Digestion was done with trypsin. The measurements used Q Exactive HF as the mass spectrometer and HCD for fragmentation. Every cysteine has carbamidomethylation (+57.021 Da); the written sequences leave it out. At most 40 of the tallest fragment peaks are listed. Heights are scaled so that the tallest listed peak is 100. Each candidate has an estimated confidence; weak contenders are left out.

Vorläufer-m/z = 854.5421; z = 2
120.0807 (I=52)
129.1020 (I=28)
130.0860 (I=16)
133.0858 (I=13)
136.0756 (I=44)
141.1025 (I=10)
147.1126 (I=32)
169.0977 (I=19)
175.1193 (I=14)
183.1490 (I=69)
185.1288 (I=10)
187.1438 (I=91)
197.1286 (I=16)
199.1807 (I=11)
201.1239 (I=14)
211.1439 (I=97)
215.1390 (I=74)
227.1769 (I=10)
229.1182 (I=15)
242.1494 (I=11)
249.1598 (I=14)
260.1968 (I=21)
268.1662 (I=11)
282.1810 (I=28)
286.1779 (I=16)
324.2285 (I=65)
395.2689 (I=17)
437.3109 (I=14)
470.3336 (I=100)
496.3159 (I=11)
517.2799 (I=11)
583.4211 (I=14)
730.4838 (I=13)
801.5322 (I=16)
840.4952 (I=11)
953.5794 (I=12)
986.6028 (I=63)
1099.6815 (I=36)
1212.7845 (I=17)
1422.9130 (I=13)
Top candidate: TIAPLLLGQAFLPLLK [near certain]
Mods: none | Elemental formula: C84H142N18O19 | Calculated mass: 1707.0699 Da | Precursor mass error: -0.1 ppm | Explained intensity: 85% | Backbone bonds with an ion: 11 of 15 | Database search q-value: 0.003 | Order not fixed by the main ion series: T1-I2, P4-L5, G8-Q9, P13-L14
Interpreted peaks:
470.3336: y(4)
211.1439: internal-PL
187.1438: a(2)
215.1390: b(2)
183.1490: internal-PL-CO
324.2285: internal-PLL
986.6028: y(9)
120.0807: immonium F
1099.6815: y(10)
147.1126: y(1)
282.1810: internal-IAP
129.1020: y(1)-H2O
260.1968: y(2)
169.0977: internal-AP
1212.7845: y(11)
130.0860: y(1)-NH3
197.1286: b(2)-H2O
286.1779: b(3)
801.5322: y(7)
583.4211: y(5)
437.3109: internal-PLLL
730.4838: y(6)
1422.9130: y(13)
199.1807: internal-LL-CO
268.1662: b(3)-H2O
496.3159: b(5)
185.1288: internal-IA
227.1769: internal-LL
141.1025: internal-AP-CO